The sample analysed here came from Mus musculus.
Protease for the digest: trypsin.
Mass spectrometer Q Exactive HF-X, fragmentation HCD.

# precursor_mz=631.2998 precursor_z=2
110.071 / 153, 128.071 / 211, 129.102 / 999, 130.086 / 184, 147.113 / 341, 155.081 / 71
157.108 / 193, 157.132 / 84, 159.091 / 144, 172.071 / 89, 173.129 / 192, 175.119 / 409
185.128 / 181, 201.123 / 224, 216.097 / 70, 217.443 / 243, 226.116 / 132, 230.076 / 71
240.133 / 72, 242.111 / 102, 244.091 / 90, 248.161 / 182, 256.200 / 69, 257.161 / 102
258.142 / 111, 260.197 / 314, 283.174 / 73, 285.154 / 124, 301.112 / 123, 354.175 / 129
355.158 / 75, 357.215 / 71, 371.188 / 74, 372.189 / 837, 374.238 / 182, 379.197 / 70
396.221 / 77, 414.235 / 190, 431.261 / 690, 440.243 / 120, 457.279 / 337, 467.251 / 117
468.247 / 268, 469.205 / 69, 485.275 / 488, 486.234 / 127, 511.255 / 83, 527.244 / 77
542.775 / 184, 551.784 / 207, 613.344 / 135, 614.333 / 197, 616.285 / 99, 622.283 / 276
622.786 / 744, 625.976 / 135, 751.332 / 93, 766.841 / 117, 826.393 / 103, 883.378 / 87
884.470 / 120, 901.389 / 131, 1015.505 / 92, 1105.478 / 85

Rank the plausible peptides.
{"RGPAEESSSWR": 0.99}

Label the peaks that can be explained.
p-NH3++ = 622.786, y1 = 175.119, y5 = 622.283, y1-H2O = 157.108, Imm-W = 159.091, b9 = 901.389, y6 = 751.332, b9-H2O = 883.378, y10 = 1105.478, b5 = 511.255, b7-H2O++ = 355.158

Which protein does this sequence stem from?
Eukaryotic translation initiation factor 3 subunit A (Eif3a, P23116), residues 1211 to 1221.

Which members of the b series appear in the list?
b5 and b9.

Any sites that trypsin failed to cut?
1 skipped, after R1.

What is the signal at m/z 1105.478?
Ion y10 is the peak at m/z 1105.478: the last 10 residues (GPAEESSSWR), charge 1+.